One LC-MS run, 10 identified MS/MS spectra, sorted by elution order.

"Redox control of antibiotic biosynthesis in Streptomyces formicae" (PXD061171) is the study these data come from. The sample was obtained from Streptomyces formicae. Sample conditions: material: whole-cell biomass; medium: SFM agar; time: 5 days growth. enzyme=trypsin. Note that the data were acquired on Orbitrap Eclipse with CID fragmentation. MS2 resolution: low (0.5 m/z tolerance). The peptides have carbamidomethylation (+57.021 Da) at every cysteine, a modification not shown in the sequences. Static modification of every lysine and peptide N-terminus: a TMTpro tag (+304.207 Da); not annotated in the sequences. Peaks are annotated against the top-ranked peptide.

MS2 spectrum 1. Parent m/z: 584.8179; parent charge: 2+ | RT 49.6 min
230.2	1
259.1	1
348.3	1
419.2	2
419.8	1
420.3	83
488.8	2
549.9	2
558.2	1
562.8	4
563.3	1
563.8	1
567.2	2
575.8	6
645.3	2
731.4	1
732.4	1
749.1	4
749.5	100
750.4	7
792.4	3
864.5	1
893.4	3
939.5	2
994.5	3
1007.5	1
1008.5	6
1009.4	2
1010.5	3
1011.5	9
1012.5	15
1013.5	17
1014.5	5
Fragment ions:
749.5: y7
420.3: b1
645.3: b4
792.4: b5
893.4: b6
994.5: b7
575.8: precursor-H2O++
750.4: y7 iso1
Ranking:
* DPAGFTTR (confidence 99%)

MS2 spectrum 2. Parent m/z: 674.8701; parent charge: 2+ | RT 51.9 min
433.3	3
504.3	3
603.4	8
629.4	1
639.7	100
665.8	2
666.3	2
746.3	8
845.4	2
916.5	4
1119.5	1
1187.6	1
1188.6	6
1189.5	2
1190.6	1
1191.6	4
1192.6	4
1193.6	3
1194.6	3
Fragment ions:
746.3: y7
845.4: y8
916.5: y9
433.3: b1
504.3: b2
603.4: b3
Ranking:
* QAVPSLCGGR (confidence 90%)

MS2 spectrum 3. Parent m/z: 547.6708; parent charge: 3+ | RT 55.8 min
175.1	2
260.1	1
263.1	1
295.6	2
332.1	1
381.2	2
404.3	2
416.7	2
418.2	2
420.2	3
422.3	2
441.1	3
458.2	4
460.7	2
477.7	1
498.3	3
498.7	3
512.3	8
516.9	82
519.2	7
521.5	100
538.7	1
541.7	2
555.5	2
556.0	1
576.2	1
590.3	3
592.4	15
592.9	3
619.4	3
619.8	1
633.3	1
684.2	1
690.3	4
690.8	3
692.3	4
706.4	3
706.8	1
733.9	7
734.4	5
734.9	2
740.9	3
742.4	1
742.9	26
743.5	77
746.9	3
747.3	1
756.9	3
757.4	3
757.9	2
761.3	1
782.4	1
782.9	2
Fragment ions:
458.2: y4
619.4: y8++
592.4: b5++
733.9: b8++
Ranking:
* VAYIKPGER (confidence 90%)

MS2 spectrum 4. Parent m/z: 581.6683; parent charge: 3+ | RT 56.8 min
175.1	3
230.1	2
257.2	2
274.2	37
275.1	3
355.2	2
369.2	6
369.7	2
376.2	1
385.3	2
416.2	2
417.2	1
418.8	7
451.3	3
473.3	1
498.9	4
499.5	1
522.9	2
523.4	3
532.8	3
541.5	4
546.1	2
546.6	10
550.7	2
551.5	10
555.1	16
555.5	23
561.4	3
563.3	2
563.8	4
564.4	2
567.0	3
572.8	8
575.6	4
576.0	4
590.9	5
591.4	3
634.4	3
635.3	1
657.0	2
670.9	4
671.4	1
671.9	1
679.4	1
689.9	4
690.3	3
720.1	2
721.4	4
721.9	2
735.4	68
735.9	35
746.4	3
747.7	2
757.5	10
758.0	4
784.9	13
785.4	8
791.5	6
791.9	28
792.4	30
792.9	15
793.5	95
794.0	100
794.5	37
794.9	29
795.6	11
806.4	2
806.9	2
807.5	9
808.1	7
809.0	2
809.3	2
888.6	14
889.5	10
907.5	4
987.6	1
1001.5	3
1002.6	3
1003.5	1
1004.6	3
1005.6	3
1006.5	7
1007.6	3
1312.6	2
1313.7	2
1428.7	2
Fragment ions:
175.1: y1
274.2: y2
563.3: y4
634.4: y5
907.5: y7
1006.5: y8
369.2: b1++
418.8: b2++
498.9: b3++
555.5: b4++
590.9: b5++
670.9: b6++
735.4: b7++
784.9: b8++
546.6: b4-H2O++
635.3: y5 iso1
1007.6: y8 iso1
Ranking:
* KVCLACEVR (confidence 99%)

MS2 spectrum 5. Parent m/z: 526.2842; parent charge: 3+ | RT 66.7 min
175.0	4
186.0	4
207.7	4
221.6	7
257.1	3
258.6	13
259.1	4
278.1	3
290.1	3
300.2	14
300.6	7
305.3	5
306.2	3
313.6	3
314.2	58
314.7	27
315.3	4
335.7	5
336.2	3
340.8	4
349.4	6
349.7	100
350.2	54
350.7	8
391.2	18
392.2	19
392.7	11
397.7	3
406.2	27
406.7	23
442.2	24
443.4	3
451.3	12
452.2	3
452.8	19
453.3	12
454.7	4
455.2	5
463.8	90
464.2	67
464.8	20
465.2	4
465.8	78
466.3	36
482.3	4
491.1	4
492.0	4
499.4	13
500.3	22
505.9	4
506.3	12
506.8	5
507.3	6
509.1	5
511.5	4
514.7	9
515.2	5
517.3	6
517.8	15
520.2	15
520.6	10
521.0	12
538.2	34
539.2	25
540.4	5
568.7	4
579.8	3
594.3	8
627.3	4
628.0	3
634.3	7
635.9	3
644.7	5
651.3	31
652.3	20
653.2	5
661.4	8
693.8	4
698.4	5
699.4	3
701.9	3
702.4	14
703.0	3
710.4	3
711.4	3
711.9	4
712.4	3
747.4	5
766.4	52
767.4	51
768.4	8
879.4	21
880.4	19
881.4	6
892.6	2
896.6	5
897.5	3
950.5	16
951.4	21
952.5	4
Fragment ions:
175.0: y1
290.1: y2
391.2: y3
538.2: y4
651.3: y5
766.4: y6
879.4: y7
950.5: y8
442.2: b1
499.4: b2
627.3: b3
314.2: b3++
698.4: b4
349.7: b4++
406.2: b5++
463.8: b6++
701.9: b10++
443.4: b1 iso1
Ranking:
* HGQALDLFTDR (confidence 99%)

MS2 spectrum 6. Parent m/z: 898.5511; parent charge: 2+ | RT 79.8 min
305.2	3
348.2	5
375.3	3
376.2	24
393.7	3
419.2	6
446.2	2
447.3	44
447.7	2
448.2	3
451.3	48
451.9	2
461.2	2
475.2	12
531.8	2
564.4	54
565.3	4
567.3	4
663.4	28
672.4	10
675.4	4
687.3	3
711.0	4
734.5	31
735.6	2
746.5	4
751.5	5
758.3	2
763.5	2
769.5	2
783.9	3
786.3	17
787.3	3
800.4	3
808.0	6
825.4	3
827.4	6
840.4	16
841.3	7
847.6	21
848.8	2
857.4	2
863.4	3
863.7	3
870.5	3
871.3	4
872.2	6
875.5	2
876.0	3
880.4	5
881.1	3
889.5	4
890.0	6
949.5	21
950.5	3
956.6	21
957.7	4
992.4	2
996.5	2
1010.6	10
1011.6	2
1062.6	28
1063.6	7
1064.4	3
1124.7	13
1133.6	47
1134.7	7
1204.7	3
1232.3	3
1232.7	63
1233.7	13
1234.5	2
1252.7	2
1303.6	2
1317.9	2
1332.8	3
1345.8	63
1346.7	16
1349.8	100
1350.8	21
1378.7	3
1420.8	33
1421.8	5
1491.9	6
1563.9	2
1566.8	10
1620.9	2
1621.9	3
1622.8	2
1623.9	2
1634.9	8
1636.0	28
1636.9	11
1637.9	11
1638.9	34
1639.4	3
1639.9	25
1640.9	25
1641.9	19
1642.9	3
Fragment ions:
451.3: y1
564.4: y2
663.4: y3
734.5: y4
847.6: y5
1010.6: y6
1124.7: y7
1252.7: y8
1349.8: y9
675.4: y9++
1420.8: y10
711.0: y10++
376.2: b1
447.3: b2
672.4: b4
786.3: b5
949.5: b6
1062.6: b7
1133.6: b8
1232.7: b9
1345.8: b10
1332.8: y9-NH3
348.2: a1
419.2: a2
1204.7: a9
889.5: precursor-H2O++
565.3: y2 iso1
735.6: y4 iso1
787.3: b5 iso1
848.8: y5 iso1
950.5: b6 iso1
1011.6: y6 iso1
1063.6: b7 iso1
1134.7: b8 iso1
1233.7: b9 iso1
1346.7: b10 iso1
1350.8: y9 iso1
1421.8: y10 iso1
Ranking:
* AAPQNYLAVIK (confidence 99%)

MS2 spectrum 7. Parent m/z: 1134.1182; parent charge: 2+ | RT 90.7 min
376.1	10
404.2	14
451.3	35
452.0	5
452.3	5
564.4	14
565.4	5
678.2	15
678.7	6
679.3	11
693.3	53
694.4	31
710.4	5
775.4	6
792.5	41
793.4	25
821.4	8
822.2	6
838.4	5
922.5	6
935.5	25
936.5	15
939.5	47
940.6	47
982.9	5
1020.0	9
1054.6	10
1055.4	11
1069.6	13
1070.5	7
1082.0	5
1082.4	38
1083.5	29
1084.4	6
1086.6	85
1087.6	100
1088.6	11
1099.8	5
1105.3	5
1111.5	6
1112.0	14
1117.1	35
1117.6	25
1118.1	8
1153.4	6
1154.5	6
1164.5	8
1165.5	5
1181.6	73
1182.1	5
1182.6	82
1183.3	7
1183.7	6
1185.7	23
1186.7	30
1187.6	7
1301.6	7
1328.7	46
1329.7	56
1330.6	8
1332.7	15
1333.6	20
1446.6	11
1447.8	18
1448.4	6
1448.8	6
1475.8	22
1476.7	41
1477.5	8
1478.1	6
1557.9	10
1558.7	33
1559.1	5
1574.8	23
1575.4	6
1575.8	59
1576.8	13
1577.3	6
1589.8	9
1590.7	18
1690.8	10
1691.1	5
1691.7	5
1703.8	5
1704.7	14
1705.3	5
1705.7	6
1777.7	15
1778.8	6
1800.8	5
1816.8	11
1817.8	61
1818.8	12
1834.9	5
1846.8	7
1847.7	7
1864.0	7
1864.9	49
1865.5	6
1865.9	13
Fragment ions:
451.3: y1
564.4: y2
792.5: y4
939.5: y5
1086.6: y6
1185.7: y7
1332.7: y8
1574.8: y10
1864.0: y13
404.2: b1
693.3: b4
821.4: b5
935.5: b6
1082.4: b7
1181.6: b8
1328.7: b9
1475.8: b10
1589.8: b11
1703.8: b12
1816.8: b13
775.4: y4-NH3
922.5: y5-NH3
1069.6: y6-NH3
1557.9: y10-NH3
1164.5: b8-NH3
376.1: a1
565.4: y2 iso1
694.4: b4 iso1
936.5: b6 iso1
1070.5: y6-NH3 iso1
1083.5: b7 iso1
1165.5: b8-NH3 iso1
Ranking:
* VSSDQNFVFFNNLK (confidence 99%)

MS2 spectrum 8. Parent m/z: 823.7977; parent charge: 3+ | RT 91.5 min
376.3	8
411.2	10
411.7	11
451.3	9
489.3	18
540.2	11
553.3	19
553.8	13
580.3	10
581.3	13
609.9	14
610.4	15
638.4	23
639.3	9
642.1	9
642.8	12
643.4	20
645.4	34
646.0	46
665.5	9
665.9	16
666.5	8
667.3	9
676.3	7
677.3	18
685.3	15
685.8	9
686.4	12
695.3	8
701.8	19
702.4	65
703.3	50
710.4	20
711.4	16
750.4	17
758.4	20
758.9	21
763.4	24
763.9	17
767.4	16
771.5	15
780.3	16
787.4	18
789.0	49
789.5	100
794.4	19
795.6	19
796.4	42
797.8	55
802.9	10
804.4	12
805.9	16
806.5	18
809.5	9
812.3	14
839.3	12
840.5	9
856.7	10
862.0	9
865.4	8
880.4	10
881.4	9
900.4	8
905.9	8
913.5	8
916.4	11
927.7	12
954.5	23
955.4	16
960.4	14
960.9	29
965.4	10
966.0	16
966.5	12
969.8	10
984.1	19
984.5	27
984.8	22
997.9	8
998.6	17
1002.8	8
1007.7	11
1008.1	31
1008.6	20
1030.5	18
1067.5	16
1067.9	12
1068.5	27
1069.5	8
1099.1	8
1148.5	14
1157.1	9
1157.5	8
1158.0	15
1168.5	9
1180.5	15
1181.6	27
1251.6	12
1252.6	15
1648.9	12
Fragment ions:
411.2: y3
540.2: y4
710.4: y6
839.3: y7
954.5: y8
1067.5: y9
1180.5: y10
1251.6: y11
376.3: b1
489.3: b2
685.3: b4
553.3: b8++
609.9: b9++
645.4: b10++
758.4: b12++
880.4: b14++
1099.1: b18++
955.4: y8 iso1
Ranking:
* ALPVHPADLALIDEAVEHVR (confidence 99%)

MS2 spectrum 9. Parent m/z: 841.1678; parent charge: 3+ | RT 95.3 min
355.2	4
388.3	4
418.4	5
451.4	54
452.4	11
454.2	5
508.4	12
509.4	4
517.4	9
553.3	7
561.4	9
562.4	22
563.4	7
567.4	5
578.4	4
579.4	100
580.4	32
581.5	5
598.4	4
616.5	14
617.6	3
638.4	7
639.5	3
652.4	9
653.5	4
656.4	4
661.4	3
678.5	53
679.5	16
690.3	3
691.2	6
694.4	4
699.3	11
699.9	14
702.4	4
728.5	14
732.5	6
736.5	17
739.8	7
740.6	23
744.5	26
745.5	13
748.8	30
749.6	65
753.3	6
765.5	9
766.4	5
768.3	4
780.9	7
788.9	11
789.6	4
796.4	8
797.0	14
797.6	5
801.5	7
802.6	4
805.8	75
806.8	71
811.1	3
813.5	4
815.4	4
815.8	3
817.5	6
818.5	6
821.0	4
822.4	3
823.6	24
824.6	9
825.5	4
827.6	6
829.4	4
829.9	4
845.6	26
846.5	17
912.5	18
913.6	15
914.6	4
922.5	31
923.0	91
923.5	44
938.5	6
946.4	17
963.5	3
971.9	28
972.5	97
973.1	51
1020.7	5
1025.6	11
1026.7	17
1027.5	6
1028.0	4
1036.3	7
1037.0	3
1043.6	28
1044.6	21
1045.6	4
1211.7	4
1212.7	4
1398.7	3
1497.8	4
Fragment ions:
451.4: y1
579.4: y2
678.5: y3
912.5: y5
1025.6: y6
418.4: b1
517.4: b2
616.5: b3
744.5: b5
845.6: b6
1043.6: b8
1211.7: b10
699.3: b12++
748.8: b13++
805.8: b14++
923.0: b16++
972.5: b17++
1036.3: b18++
561.4: y2-H2O
823.6: y4-H2O
598.4: b3-H2O
827.6: b6-H2O
817.5: a6
452.4: y1 iso1
580.4: y2 iso1
617.6: b3 iso1
679.5: y3 iso1
745.5: b5 iso1
846.5: b6 iso1
1044.6: b8 iso1
Ranking:
* LVVGATPTPAGEVLAYVQK (confidence 98%)

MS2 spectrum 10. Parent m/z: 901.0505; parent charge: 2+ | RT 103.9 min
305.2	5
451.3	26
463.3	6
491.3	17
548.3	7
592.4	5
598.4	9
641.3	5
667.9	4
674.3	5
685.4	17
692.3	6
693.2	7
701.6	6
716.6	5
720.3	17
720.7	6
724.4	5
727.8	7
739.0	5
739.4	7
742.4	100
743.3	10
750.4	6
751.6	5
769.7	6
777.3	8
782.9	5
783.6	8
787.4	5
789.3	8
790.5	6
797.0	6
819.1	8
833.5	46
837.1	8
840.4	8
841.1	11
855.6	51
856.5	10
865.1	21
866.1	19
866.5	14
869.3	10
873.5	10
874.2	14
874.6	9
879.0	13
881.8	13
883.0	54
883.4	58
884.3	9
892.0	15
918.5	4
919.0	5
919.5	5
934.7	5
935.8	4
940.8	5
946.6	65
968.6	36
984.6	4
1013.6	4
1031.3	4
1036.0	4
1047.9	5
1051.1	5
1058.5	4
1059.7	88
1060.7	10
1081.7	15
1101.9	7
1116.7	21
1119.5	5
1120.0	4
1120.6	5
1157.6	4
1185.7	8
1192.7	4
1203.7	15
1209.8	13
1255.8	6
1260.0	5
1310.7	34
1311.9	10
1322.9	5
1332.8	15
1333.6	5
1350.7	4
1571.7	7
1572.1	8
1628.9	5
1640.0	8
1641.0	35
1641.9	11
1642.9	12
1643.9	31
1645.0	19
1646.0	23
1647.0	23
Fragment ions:
451.3: y1
598.4: y2
685.4: y3
742.4: y4
855.6: y5
968.6: y6
1081.7: y7
1209.8: y8
1310.7: y9
491.3: b1
592.4: b2
720.3: b3
833.5: b4
946.6: b5
1059.7: b6
1116.7: b7
1203.7: b8
1350.7: b9
724.4: y4-H2O
1192.7: y8-NH3
1185.7: b8-H2O
1332.8: b9-H2O
463.3: a1
692.3: a3
918.5: a5
1322.9: a9
892.0: precursor-H2O++
743.3: y4 iso1
856.5: y5 iso1
1060.7: b6 iso1
1311.9: y9 iso1
Ranking:
* WTQLLIGSFK (confidence 99%)